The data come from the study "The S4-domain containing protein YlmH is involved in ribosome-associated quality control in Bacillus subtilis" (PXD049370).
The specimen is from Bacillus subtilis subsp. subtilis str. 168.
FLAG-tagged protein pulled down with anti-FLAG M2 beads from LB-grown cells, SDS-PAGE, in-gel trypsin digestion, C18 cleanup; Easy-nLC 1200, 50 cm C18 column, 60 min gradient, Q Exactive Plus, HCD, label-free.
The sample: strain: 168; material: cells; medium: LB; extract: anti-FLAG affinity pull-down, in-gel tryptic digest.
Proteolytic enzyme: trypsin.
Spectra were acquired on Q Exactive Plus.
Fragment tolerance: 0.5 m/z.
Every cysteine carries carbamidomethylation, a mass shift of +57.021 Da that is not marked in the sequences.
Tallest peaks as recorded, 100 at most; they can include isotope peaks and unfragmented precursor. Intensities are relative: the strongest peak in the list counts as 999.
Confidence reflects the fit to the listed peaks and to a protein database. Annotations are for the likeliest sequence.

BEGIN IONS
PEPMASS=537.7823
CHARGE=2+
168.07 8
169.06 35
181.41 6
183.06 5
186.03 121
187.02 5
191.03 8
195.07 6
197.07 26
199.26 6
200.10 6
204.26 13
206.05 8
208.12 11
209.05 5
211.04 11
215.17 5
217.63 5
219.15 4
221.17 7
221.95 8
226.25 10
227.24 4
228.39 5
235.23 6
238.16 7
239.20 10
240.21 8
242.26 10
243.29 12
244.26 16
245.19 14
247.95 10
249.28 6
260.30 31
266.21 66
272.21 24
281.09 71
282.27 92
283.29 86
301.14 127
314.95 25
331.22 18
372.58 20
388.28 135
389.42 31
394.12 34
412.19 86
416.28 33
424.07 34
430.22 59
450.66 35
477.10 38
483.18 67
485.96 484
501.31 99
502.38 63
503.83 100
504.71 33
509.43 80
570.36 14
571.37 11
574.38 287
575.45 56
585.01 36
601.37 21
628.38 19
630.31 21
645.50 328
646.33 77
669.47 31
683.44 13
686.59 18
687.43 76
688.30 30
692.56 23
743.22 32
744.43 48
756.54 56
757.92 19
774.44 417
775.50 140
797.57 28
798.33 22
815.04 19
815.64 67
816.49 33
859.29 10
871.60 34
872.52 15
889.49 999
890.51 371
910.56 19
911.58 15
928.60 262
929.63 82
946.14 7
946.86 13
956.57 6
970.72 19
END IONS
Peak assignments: y2 = 260.30; y4 = 388.28; y5 = 574.38; y6 = 645.50; y7 = 774.44; y8 = 889.49; y9^2 = 509.43; b2 = 186.03; b3 = 301.14; b4 = 430.22; b5 = 501.31; b6 = 687.43; b7 = 744.43; b9 = 928.60; y7-H2O = 756.54; y8-H2O = 871.60; b2-NH3 = 169.06; b4-H2O = 412.19; b5-H2O = 483.18; b6-H2O = 669.47; y4+i = 389.42; y5+i = 575.45; y6+i = 646.33; b6+i = 688.30; y7+i = 775.50; y8-H2O+i = 872.52; y8+i = 890.51; b9+i = 929.63
Suggested sequence: GKDEAWGAIK [confident]
Calculated mass: 1073.5506 Da
Precursor mass error: -0.5 ppm
Share of listed intensity explained: 67%
Bonds covered: 9 of 9
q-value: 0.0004
Protein match: Probable GTP-binding protein EngB (engB, P38424)
Position in protein: 181-190
Precursor neutral mass: 1073.550 Da
Order not shown by the fragments: none